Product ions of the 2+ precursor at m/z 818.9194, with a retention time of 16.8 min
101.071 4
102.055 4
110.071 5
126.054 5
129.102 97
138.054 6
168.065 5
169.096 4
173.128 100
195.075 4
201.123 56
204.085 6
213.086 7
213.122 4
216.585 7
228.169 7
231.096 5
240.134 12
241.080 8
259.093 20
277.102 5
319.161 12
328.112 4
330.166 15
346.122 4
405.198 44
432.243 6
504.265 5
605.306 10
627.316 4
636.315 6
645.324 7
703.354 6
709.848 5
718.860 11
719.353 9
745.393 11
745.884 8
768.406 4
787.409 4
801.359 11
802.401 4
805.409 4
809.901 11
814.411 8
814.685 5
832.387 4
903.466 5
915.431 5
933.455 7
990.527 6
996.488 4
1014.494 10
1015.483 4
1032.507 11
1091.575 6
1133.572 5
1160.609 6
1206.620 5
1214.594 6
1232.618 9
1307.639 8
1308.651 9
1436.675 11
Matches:
#1 TVETDTGKTVTVKEE [confident]
Modified residues: none
Share of listed intensity explained: 57%
Residues whose order the peaks leave open: G7-T9
Peak labels: 277.102: y2; 405.198: y3; 504.265: y4; 605.306: y5; 990.527: y9; 1091.575: y10; 1206.620: y11; 718.860: y13²⁺; 768.406: y14²⁺; 201.123: b2; 330.166: b3; 933.455: b9; 1032.507: b10; 1133.572: b11; 1232.618: b12; 745.393: b14²⁺; 259.093: y2-H2O; 787.409: y7-H2O; 645.324: y12-H2O²⁺; 709.848: y13-H2O²⁺; 915.431: b9-H2O; 1014.494: b10-H2O; 1015.483: b10-NH3; 173.128: a2; 809.901: p-H2O²⁺; 213.086: internal-ET-H2O; 228.169: internal-VK; 231.096: internal-ET; 328.112: internal-ETD-H2O; 346.122: internal-ETD; 102.055: Imm-E

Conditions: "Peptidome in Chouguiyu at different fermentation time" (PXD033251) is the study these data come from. This sample is of Siniperca chuatsi origin. Sample details: material: fermented fish (Chouguiyu); treatment: spontaneous fermentation; time: 8 days fermentation; extract: peptide extract (0.01 M HCl, ethanol deproteinised). Digestion protocol: none (no protease). Recorded with HCD fragmentation (instrument: Q Exactive HF).